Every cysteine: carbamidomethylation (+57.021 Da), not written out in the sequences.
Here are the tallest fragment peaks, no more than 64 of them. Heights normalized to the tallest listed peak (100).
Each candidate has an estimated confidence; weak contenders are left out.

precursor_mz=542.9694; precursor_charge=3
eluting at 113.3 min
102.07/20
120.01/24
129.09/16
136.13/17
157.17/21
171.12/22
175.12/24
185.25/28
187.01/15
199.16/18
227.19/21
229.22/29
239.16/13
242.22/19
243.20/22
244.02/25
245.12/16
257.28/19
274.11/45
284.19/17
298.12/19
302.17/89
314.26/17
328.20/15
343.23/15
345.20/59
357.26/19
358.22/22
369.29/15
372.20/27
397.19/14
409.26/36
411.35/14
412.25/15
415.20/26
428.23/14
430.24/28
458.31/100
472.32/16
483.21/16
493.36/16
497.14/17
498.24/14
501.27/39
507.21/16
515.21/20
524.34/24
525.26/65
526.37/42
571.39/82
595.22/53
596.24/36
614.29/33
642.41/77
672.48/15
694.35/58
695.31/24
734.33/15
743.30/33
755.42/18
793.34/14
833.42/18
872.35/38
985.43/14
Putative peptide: (ac)-TLDELEELAILAVR [0.80]
Neutral mass: 1625.886 Da
What each peak is: y1 175.12; a2 229.22; b2-H2O 239.16; y2 274.11; y3-NH3 328.20; y3 345.20; b3 372.20; y4 458.31; b4-H2O 483.21; b8^2+ 493.36; b4 501.27; y9^2+ 507.21; y5 571.39; b5 614.29; y6 642.41; b6 743.30; y7 755.42; b7 872.35; b8 985.43

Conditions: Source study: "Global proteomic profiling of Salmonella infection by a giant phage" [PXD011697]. This sample is of Salmonella phage SPN3US origin. Conditions of this sample: material: cells; medium: M9CA medium with glucose. Protein digestion was performed with trypsin. The instrument in this experiment was Orbitrap Fusion Lumos. MS2 resolution: low (0.5 m/z tolerance).